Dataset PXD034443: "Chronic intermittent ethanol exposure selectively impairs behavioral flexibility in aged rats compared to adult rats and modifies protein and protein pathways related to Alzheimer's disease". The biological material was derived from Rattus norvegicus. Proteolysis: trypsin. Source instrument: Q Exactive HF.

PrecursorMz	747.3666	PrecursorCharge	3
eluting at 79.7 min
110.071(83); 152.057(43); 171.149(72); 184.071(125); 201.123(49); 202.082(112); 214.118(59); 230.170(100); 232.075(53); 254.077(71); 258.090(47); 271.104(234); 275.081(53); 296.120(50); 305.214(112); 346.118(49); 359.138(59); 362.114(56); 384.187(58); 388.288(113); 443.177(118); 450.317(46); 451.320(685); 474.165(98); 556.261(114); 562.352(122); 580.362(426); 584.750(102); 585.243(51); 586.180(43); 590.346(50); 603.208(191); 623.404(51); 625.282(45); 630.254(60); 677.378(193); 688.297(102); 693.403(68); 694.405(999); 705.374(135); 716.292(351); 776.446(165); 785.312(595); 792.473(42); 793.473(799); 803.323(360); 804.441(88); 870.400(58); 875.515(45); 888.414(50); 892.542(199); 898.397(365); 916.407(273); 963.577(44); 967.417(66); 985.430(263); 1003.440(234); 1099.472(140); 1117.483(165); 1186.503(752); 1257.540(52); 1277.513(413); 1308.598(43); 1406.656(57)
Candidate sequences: {"C(cam)PTDELSLSNC(cam)AVVNEK(tmtpro)": 0.98}
Modified residues: carbamidomethylation on C1, carbamidomethylation on C11 and a TMTpro tag on K17
Calculated monoisotopic mass: 2239.0785 Da
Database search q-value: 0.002
Organism: Rattus norvegicus
Order not shown by the fragments: C1-P2
Fragment ions:
451.320,y1 +K(tmtpro)
580.362,y2 +E
694.405,y3 +N
793.473,y4 +V
892.542,y5 +V
963.577,y6 +A
258.090,b2 +C(cam)P
359.138,b3 +T
474.165,b4 +D
603.208,b5 +E
716.292,b6 +L
803.323,b7 +S
916.407,b8 +L
1003.440,b9 +S
1117.483,b10 +N
1277.513,b11 +C(cam)
562.352,y2-H2O
677.378,y3-NH3
776.446,y4-NH3
875.515,y5-NH3
785.312,b7-H2O
898.397,b8-H2O
985.430,b9-H2O
1099.472,b10-H2O
688.297,a6
888.414,a8
184.071,int. SN-H2O
201.123,int. LS
202.082,int. SN
214.118,int. VN
232.075,int. C(cam)A
275.081,int. NC(cam)
346.118,int. NC(cam)A
362.114,int. SNC(cam)
443.177,int. PTDE
556.261,int. PTDEL
305.214,intact tag